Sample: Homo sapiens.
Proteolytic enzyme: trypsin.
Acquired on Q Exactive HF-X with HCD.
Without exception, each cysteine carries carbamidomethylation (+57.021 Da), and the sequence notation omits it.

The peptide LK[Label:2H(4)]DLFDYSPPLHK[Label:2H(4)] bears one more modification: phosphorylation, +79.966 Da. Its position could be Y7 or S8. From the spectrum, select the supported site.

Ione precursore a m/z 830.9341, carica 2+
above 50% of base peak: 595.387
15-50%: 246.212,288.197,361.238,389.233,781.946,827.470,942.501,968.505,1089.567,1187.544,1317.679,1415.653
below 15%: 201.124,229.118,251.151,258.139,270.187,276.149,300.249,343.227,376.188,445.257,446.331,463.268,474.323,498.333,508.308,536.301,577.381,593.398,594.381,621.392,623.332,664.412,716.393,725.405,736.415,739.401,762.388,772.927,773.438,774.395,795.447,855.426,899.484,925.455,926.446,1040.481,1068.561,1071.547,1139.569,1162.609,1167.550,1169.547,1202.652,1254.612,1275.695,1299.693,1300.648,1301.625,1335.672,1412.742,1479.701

For y6 at 762.388 and b7 at 899.484, S8 gives a match and placement on Y7 gives none. The site is S8, and the peptide is written LK[Label:2H(4)]DLFDYS[Phospho]PPLHK[Label:2H(4)].

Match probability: 0.99
Fragment annotation:
  201.124 internal-DL-CO
  229.118 internal-DL
  246.212 b2
  251.151 internal-LH
  270.187 y2-H2O
  288.197 y2
  343.227 b3-H2O
  361.238 b3
  376.188 internal-DLF
  445.257 internal-PPLH
  446.331 a4
  474.323 b4
  498.333 y4
  508.308 internal-K[Label:2H(4)]DLF
  593.398 a5
  595.387 y5
  621.392 b5
  664.412 y6-H3PO4
  725.405 y12-H3PO4 2+
  736.415 b6
  762.388 y6
  774.395 y12 2+
  781.946 prec-H3PO4 2+
  827.470 y7-H3PO4
  899.484 b7
  925.455 y7
  942.501 y8-H3PO4
  968.505 b8-H3PO4
  1040.481 y8
  1089.567 y9-H3PO4
  1162.609 b10-H3PO4
  1169.547 y9-H2O
  1187.544 y9
  1202.652 y10-H3PO4
  1275.695 b11-H3PO4
  1300.648 y10
  1317.679 y11-H3PO4
  1412.742 b12-H3PO4
  1415.653 y11